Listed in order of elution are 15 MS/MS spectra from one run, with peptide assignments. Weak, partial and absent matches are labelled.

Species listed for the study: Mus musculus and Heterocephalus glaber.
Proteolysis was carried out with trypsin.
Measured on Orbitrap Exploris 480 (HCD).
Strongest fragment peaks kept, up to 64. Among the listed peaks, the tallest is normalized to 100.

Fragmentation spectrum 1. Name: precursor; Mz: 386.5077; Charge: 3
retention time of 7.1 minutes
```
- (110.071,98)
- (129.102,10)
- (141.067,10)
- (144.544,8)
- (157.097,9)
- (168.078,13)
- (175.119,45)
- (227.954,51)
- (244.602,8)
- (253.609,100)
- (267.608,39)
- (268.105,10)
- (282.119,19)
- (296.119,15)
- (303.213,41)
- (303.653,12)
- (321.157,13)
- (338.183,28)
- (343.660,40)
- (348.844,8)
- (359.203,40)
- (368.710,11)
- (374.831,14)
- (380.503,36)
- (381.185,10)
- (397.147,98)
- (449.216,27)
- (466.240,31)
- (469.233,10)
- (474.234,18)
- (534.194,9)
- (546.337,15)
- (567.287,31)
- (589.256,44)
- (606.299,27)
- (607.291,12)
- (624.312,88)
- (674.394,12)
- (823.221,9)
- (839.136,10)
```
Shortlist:
- QGND[-18.0106]HGTQYR: 85%
Error: +0.2 ppm | Order taken from the database: Q1-D4
Assigned peaks:
m/z 175.119: y1
m/z 338.183: y2
m/z 466.240: y3
m/z 567.287: y4
m/z 624.312: y5
m/z 381.185: y6++
m/z 397.147: b4
m/z 267.608: b5++
m/z 296.119: b6++
m/z 321.157: y2-NH3
m/z 449.216: y3-NH3
m/z 606.299: y5-H2O
m/z 607.291: y5-NH3
m/z 303.653: y5-H2O++
m/z 168.078: b2-H2O
m/z 282.119: b3-H2O
m/z 380.503: precursor-H2O+++
m/z 110.071: Imm-H

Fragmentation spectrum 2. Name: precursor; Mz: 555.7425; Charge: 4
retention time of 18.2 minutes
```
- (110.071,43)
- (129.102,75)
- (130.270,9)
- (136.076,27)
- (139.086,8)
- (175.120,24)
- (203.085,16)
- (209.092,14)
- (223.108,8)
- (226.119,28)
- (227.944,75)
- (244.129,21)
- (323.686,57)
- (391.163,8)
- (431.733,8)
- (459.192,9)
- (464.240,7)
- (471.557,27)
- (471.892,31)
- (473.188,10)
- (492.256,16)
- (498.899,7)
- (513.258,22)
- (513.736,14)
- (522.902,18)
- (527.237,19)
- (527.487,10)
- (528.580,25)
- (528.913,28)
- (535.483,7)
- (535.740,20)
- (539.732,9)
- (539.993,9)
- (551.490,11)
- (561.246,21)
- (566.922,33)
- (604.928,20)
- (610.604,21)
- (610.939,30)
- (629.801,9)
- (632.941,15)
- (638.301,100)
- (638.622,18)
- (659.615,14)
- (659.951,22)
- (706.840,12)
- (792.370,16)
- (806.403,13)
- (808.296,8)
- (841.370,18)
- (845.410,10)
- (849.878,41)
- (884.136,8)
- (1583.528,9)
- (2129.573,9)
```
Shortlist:
- DKM[+15.9949]MN[+0.9840]GNHYSYSESRVER: 80%
- DKMM[+15.9949]N[+0.9840]GNHYSYSESRVER: 15%
Localization is not certain.
Assigned peaks, assuming the first:
m/z 175.120: y1
m/z 323.686: y5++
m/z 513.258: y8++
m/z 638.301: y10++
m/z 706.840: y11++
m/z 471.557: y11+++
m/z 792.370: y13++
m/z 528.580: y13+++
m/z 849.878: y14++
m/z 566.922: y14+++
m/z 610.604: y15+++
m/z 659.615: y16+++
m/z 244.129: b2
m/z 391.163: b3
m/z 808.296: b7
m/z 473.188: b8++
m/z 845.410: y7-NH3
m/z 629.801: y10-NH3++
m/z 841.370: y14-NH3++
m/z 226.119: b2-H2O
m/z 551.490: precursor-NH3++++
m/z 110.071: Imm-H
m/z 136.076: Imm-Y
m/z 471.892: y11+++ 13C
m/z 528.913: y13+++ 13C
m/z 610.939: y15+++ 13C
m/z 659.951: y16+++ 13C

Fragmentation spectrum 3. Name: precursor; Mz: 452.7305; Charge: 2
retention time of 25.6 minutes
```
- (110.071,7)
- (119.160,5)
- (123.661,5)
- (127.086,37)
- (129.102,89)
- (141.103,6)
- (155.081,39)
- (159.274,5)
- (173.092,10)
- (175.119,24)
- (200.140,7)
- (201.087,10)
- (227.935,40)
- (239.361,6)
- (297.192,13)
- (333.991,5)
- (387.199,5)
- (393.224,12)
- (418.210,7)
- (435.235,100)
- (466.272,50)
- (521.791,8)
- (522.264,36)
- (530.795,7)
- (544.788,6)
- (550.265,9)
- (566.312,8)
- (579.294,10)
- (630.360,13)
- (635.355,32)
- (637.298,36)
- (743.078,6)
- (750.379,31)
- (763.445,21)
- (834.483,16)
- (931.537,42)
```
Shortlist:
- GPLSDPYR: 99%
Error: +1.6 ppm | Order taken from the database: G1-P2, P6-Y7
Assigned peaks:
m/z 175.119: y1
m/z 435.235: y3
m/z 550.265: y4
m/z 637.298: y5
m/z 750.379: y6
m/z 155.081: b2
m/z 418.210: y3-NH3
m/z 127.086: a2

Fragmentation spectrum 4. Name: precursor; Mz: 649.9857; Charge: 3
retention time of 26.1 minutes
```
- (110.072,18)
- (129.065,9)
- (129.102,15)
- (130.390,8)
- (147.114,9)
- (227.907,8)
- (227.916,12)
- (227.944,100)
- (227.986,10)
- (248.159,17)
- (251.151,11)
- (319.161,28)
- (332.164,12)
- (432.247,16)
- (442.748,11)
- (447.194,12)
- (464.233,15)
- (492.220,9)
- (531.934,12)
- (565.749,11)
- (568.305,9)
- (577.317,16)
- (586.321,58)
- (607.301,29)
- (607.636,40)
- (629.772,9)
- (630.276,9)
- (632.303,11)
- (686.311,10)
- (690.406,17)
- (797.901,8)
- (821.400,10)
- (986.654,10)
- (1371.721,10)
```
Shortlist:
- GAPEHLQESN[+0.9840]GHLISETK: 85%
Error: +1.0 ppm | Order taken from the database: G1-A2, P3-H5, L6-N10, G11-H12, S15-E16
Assigned peaks:
m/z 147.114: y1
m/z 248.159: y2
m/z 464.233: y4
m/z 577.317: y5
m/z 690.406: y6
m/z 442.748: y8++
m/z 129.065: b2
m/z 492.220: b5
m/z 629.772: b12++
m/z 686.311: b13++
m/z 129.102: y1-H2O
m/z 110.072: Imm-H
m/z 630.276: b12++ 13C

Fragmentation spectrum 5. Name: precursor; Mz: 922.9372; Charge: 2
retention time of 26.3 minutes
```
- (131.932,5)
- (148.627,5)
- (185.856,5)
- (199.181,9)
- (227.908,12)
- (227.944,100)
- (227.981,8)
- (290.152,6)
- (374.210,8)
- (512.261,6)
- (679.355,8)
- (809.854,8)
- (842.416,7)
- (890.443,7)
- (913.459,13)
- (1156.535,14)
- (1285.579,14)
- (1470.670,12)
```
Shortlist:
- IIM[+15.9949]GQEQDAYGGKFDR picked at isotope +1: 90%
Order taken from the database: I1-M3, G4-Q5, Q7-D8, G11-R16
Assigned peaks:
m/z 679.355: y6
m/z 842.416: y7
m/z 913.459: y8
m/z 1156.535: y10
m/z 1285.579: y11
m/z 1470.670: y13
m/z 374.210: b3
m/z 199.181: a2
m/z 890.443: precursor-CH4SO++

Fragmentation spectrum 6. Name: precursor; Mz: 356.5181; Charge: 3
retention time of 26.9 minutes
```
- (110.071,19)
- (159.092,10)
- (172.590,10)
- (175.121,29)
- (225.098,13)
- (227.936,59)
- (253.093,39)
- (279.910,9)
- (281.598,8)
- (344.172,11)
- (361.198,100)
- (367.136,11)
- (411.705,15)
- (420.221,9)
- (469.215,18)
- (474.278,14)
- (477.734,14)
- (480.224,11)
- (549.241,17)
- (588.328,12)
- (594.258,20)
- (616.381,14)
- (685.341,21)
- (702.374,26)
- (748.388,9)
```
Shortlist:
- LDHNNLWR: 99%
Error: +1.5 ppm | Order taken from the database: N5-L6
Assigned peaks:
m/z 175.121: y1
m/z 361.198: y2
m/z 588.328: y4
m/z 702.374: y5
m/z 420.221: y6++
m/z 477.734: y7++
m/z 480.224: b4
m/z 344.172: y2-NH3
m/z 172.590: y2-NH3++
m/z 685.341: y5-NH3
m/z 411.705: y6-NH3++
m/z 469.215: y7-NH3++
m/z 253.093: internal DH
m/z 367.136: internal DHN
m/z 110.071: Imm-H
m/z 159.092: Imm-W

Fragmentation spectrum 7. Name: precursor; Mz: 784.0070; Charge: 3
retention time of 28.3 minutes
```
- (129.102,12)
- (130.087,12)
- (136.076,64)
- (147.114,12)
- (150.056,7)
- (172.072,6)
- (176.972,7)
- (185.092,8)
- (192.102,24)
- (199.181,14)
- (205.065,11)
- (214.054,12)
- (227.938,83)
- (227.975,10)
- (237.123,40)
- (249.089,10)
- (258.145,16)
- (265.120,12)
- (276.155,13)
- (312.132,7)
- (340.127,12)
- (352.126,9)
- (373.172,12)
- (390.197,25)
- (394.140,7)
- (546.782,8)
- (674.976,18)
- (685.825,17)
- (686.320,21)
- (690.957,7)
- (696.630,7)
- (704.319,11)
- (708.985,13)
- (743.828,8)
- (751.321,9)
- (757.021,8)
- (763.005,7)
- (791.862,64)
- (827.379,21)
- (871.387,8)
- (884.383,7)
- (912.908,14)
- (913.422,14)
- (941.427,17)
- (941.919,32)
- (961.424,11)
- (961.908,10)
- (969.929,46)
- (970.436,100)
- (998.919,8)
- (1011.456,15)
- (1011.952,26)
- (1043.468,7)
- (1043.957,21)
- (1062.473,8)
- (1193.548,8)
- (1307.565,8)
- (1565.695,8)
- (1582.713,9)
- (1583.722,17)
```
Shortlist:
- YTM[+15.9949]GGGNAPDYDRSQW[+31.9898]LNEK: 85%
Error: +1.0 ppm | Order taken from the database: Y1-T2, P9-D10, Y11-D12, R13-L17
Assigned peaks:
m/z 147.114: y1
m/z 276.155: y2
m/z 390.197: y3
m/z 546.782: y8++
m/z 685.825: y10++
m/z 1582.713: y12
m/z 791.862: y12++
m/z 827.379: y13++
m/z 884.383: y14++
m/z 912.908: y15++
m/z 941.427: y16++
m/z 969.929: y17++
m/z 1043.468: y18++
m/z 265.120: b2
m/z 129.102: y1-H2O
m/z 130.087: y1-NH3
m/z 258.145: y2-H2O
m/z 373.172: y3-NH3
m/z 704.319: y5-NH3
m/z 1565.695: y12-NH3
m/z 961.424: y17-NH3++
m/z 1011.456: y18-CH4SO++
m/z 394.140: b3-H2O
m/z 237.123: a2
m/z 172.072: internal GN
m/z 205.065: internal M[+15.9949]G
m/z 249.089: internal TM[+15.9949]
m/z 136.076: Imm-Y
m/z 686.320: y10++ 13C
m/z 970.436: y17++ 13C
m/z 1011.952: y18-CH4SO++ 13C
m/z 1583.722: y12 13C

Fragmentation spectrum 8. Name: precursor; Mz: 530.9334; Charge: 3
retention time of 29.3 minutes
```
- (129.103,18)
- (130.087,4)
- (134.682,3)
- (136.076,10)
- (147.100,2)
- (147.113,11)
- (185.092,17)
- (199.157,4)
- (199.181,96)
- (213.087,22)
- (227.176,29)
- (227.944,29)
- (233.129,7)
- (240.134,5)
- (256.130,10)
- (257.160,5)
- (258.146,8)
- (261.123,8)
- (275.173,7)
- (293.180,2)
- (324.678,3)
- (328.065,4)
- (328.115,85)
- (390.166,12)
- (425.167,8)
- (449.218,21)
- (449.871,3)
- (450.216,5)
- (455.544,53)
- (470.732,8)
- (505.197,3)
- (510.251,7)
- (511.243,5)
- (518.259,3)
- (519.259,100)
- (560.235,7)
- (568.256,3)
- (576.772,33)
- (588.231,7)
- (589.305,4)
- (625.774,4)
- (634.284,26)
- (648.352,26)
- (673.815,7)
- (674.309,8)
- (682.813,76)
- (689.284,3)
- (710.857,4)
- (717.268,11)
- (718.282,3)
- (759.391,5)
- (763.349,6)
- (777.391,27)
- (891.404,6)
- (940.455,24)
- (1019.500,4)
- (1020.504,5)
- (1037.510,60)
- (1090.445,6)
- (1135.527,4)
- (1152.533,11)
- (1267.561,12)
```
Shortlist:
- LLPDDPYEKAC[+71.0371]QK: 75%
Assigned peaks:
m/z 147.113: y1
m/z 275.173: y2
m/z 449.218: y3
m/z 648.352: y5
m/z 324.678: y5++
m/z 777.391: y6
m/z 940.455: y7
m/z 470.732: y7++
m/z 1037.510: y8
m/z 519.259: y8++
m/z 1152.533: y9
m/z 576.772: y9++
m/z 1267.561: y10
m/z 634.284: y10++
m/z 682.813: y11++
m/z 455.544: y11+++
m/z 227.176: b2
m/z 129.103: y1-H2O
m/z 130.087: y1-NH3
m/z 257.160: y2-H2O
m/z 258.146: y2-NH3
m/z 759.391: y6-H2O
m/z 1019.500: y8-H2O
m/z 510.251: y8-H2O++
m/z 568.256: y9-NH3++
m/z 625.774: y10-NH3++
m/z 673.815: y11-H2O++
m/z 199.181: a2
m/z 185.092: internal PD-CO
m/z 213.087: internal PD
m/z 233.129: internal PY-CO
m/z 261.123: internal PY
m/z 328.115: internal PDD
m/z 390.166: internal PYE
m/z 425.167: internal PDDP
m/z 505.197: internal DPYE
m/z 518.259: internal PYEK
m/z 588.231: internal PDDPY
m/z 763.349: internal PYEKAC[+71.0371]
m/z 136.076: Imm-Y

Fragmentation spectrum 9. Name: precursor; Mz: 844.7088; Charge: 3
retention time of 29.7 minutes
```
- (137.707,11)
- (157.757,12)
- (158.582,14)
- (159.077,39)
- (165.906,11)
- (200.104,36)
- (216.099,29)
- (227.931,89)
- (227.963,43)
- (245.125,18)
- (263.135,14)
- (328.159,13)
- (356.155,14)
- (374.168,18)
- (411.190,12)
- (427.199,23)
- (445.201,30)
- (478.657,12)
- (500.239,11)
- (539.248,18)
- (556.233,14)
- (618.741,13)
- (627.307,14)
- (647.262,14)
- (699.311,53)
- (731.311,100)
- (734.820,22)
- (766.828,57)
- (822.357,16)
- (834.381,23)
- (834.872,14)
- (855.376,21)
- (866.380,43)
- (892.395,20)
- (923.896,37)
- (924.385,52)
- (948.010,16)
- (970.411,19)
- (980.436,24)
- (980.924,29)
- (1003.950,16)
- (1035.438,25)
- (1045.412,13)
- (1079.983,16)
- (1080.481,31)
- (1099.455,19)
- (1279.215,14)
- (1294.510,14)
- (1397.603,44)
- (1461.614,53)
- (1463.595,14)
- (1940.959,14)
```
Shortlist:
- TGSQAQLDAQAPAGHEDW[+31.9898]EM[+15.9949]VSR: 85%
Error: +2.5 ppm | Order taken from the database: T1-G2, S3-Q4, A9-Q10, P12-A13, W18-R23
Assigned peaks:
m/z 855.376: y6
m/z 970.411: y7
m/z 1099.455: y8
m/z 618.741: y9++
m/z 647.262: y10++
m/z 1461.614: y12
m/z 731.311: y12++
m/z 766.828: y13++
m/z 866.380: y15++
m/z 923.896: y16++
m/z 980.436: y17++
m/z 1079.983: y19++
m/z 159.077: b2
m/z 374.168: b4
m/z 445.201: b5
m/z 245.125: y2-NH3
m/z 699.311: y12-CH4SO++
m/z 822.357: y14-NH3++
m/z 834.381: y15-CH4SO++
m/z 1035.438: y18-H2O++
m/z 356.155: b4-H2O
m/z 427.199: b5-H2O
m/z 556.233: b6-NH3
m/z 1003.950: b19-H2O++
m/z 200.104: internal QA
m/z 216.099: internal SQ
m/z 1080.481: y19++ 13C

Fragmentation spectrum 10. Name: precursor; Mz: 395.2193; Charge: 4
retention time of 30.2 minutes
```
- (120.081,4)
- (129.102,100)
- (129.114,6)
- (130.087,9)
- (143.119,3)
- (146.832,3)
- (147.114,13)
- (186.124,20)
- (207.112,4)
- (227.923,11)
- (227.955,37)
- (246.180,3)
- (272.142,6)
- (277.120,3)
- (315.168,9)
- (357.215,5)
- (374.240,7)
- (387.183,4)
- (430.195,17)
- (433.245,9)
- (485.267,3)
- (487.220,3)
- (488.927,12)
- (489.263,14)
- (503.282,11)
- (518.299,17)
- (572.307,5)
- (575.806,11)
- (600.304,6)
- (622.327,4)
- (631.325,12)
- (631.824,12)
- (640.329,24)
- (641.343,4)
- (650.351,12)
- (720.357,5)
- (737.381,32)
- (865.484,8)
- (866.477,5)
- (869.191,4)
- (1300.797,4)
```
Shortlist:
- IGKEN[+0.9840]GLKSFEQVK: 99%
Error: +1.3 ppm | Order taken from the database: G2-K3
Assigned peaks:
m/z 147.114: y1
m/z 246.180: y2
m/z 374.240: y3
m/z 503.282: y4
m/z 650.351: y5
m/z 737.381: y6
m/z 865.484: y7
m/z 433.245: y7++
m/z 518.299: y9++
m/z 575.806: y10++
m/z 640.329: y11++
m/z 488.927: y13+++
m/z 272.142: b5++
m/z 600.304: b6
m/z 129.102: y1-H2O
m/z 130.087: y1-NH3
m/z 357.215: y3-NH3
m/z 485.267: y4-H2O
m/z 720.357: y6-NH3
m/z 631.325: y11-H2O++
m/z 631.824: y11-NH3++
m/z 143.119: a2
m/z 572.307: a6
m/z 186.124: internal GK
m/z 277.120: internal FE
m/z 315.168: internal GKE
m/z 430.195: internal GKEN[+0.9840]
m/z 120.081: Imm-F
m/z 489.263: y13+++ 13C

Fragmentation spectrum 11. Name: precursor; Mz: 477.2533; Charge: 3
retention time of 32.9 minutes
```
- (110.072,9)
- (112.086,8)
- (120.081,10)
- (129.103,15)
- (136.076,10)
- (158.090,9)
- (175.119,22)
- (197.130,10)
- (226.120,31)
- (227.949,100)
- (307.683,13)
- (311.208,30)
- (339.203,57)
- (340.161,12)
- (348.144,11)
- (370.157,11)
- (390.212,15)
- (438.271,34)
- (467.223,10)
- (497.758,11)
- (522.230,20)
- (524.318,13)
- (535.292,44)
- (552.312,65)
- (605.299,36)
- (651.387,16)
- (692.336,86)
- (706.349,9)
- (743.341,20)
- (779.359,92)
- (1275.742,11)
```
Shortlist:
- PGAIVNVSSQSSQR: 99%
Error: +4.2 ppm | Order taken from the database: P1-A3, Q10-S11, S12-Q13
Assigned peaks:
m/z 175.119: y1
m/z 390.212: y3
m/z 605.299: y5
m/z 692.336: y6
m/z 779.359: y7
m/z 226.120: b3
m/z 339.203: b4
m/z 438.271: b5
m/z 552.312: b6
m/z 651.387: b7
m/z 158.090: y1-NH3
m/z 535.292: b6-NH3
m/z 311.208: a4
m/z 524.318: a6
m/z 112.086: Imm-R-NH3

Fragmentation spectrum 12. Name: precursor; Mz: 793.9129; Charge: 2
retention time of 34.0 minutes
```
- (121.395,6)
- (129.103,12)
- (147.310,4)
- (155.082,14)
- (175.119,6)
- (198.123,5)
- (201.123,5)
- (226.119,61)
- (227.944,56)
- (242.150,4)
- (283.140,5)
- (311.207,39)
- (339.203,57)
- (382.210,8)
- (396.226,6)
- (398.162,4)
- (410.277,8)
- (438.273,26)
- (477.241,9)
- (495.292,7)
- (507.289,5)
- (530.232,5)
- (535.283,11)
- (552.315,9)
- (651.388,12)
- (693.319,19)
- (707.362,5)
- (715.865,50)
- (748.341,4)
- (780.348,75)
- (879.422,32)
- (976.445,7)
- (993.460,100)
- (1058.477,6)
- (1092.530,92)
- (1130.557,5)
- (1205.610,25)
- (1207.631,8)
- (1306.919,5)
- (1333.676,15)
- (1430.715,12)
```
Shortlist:
- GVPGAIVNVSSQ[+0.9840]SSQR: 90%
- GVPGAIVNVSSQSSQ[+0.9840]R: 5%
Localization is not certain.
Error: +3.3 ppm | Order taken from the database: G1-V2, G4-A5, S11-Q12, S13-Q15
Assigned peaks, assuming the first:
m/z 175.119: y1
m/z 477.241: y4
m/z 693.319: y6
m/z 780.348: y7
m/z 879.422: y8
m/z 993.460: y9
m/z 1092.530: y10
m/z 1205.610: y11
m/z 1333.676: y13
m/z 1430.715: y14
m/z 715.865: y14++
m/z 382.210: b5
m/z 495.292: b6
m/z 129.103: a2
m/z 155.082: internal PG
m/z 226.119: internal PGA
m/z 242.150: internal GAI
m/z 339.203: internal PGAI
m/z 438.273: internal PGAIV
m/z 552.315: internal PGAIVN

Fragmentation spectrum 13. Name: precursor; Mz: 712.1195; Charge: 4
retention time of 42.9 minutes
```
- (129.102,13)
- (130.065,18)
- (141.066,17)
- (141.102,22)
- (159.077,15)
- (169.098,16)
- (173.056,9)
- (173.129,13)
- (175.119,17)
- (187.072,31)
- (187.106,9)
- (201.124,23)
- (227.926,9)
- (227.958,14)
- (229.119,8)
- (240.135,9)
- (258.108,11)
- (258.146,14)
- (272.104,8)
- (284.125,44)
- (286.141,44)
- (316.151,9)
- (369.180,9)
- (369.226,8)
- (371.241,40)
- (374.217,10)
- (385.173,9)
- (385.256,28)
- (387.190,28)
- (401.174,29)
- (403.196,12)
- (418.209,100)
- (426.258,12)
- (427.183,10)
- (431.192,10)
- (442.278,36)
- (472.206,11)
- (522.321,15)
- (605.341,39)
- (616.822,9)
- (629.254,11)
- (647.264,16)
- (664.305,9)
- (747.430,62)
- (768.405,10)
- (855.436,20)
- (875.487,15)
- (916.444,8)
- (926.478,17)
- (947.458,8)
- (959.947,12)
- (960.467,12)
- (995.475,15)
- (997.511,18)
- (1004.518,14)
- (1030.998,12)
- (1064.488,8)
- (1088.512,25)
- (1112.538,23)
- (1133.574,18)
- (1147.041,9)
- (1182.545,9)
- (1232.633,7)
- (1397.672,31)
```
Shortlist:
- PADVSKW[+3.9949]TGPLSLQEVEEQPQHPLR: 25%
Assigned peaks:
m/z 175.119: y1
m/z 385.256: y3
m/z 522.321: y4
m/z 747.430: y6
m/z 374.217: y6++
m/z 875.487: y7
m/z 1133.574: y9
m/z 1232.633: y10
m/z 616.822: y10++
m/z 169.098: b2
m/z 284.125: b3
m/z 141.102: a2
m/z 286.141: internal ADV

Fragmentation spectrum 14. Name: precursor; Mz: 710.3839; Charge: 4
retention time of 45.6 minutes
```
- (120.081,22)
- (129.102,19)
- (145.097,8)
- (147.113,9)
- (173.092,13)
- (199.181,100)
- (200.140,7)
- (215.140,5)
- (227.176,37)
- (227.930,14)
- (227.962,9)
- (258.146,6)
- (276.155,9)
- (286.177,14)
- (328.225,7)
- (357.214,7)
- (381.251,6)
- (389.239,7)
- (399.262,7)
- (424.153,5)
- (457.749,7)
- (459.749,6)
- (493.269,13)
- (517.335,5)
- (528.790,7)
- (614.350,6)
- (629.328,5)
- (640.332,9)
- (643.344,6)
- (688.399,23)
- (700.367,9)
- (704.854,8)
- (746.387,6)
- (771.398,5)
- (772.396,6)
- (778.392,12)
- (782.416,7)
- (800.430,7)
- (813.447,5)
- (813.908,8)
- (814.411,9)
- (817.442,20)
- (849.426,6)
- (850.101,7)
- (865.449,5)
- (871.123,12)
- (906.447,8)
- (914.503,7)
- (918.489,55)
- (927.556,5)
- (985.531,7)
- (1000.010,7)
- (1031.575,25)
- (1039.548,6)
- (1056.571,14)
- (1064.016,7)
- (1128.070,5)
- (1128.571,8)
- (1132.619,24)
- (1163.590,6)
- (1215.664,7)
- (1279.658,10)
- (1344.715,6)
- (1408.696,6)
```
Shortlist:
- IITAIAKESVNAAFEM[+15.9949]TLTEGNKLEK picked at isotope +1: 99%
Order taken from the database: E8-S9, G21-N22
Assigned peaks:
m/z 147.113: y1
m/z 276.155: y2
m/z 389.239: y3
m/z 517.335: y4
m/z 688.399: y6
m/z 817.442: y7
m/z 918.489: y8
m/z 459.749: y8++
m/z 1031.575: y9
m/z 1132.619: y10
m/z 1279.658: y11
m/z 640.332: y11++
m/z 1408.696: y12
m/z 704.854: y12++
m/z 778.392: y13++
m/z 813.908: y14++
m/z 849.426: y15++
m/z 906.447: y16++
m/z 1064.016: y19++
m/z 1128.070: y20++
m/z 1163.590: y21++
m/z 871.123: y24+++
m/z 227.176: b2
m/z 328.225: b3
m/z 399.262: b4
m/z 927.556: b9
m/z 129.102: y1-H2O
m/z 258.146: y2-H2O
m/z 614.350: y5-NH3
m/z 1215.664: y11-CH4SO
m/z 746.387: y13-CH4SO++
m/z 381.251: b4-H2O
m/z 199.181: a2
m/z 145.097: internal TA-CO
m/z 173.092: internal TA
m/z 200.140: internal AK
m/z 215.140: internal IT
m/z 286.177: internal ITA
m/z 357.214: internal TAIA
m/z 424.153: internal FEM[+15.9949]
m/z 120.081: Imm-F
m/z 814.411: y14++ 13C
m/z 1128.571: y20++ 13C

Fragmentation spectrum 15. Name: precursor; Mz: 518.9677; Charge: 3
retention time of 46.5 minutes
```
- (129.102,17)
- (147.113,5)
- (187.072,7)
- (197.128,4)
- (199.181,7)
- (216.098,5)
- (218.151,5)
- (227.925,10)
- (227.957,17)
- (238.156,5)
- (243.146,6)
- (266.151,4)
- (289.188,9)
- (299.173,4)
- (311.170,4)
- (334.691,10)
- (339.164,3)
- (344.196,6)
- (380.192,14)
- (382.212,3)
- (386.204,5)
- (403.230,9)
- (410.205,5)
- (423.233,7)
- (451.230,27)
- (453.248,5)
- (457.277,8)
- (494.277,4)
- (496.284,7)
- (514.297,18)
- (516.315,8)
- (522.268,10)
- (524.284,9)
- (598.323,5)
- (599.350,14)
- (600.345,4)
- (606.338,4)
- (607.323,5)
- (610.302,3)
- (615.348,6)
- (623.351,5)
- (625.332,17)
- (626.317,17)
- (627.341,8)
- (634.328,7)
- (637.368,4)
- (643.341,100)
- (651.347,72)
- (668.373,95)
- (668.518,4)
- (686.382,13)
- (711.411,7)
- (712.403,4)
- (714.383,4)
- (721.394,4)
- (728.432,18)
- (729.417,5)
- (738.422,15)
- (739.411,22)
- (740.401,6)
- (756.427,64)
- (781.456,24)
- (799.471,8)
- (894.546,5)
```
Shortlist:
- KNTLGELIST[-18.0106]LNAAK: 85%
Error: +2.3 ppm | Order taken from the database: K1-N2
Assigned peaks:
m/z 147.113: y1
m/z 218.151: y2
m/z 289.188: y3
m/z 403.230: y4
m/z 516.315: y5
m/z 599.350: y6
m/z 686.382: y7
m/z 799.471: y8
m/z 243.146: b2
m/z 344.196: b3
m/z 457.277: b4
m/z 514.297: b5
m/z 643.341: b6
m/z 756.427: b7
m/z 129.102: y1-H2O
m/z 386.204: y4-NH3
m/z 668.373: y7-H2O
m/z 334.691: y7-H2O++
m/z 781.456: y8-H2O
m/z 894.546: y9-H2O
m/z 496.284: b5-H2O
m/z 625.332: b6-H2O
m/z 626.317: b6-NH3
m/z 738.422: b7-H2O
m/z 615.348: a6
m/z 728.432: a7
m/z 187.072: internal GE
m/z 197.128: internal T[-18.0106]L
m/z 216.098: internal NT
m/z 299.173: internal LNA
m/z 311.170: internal T[-18.0106]LN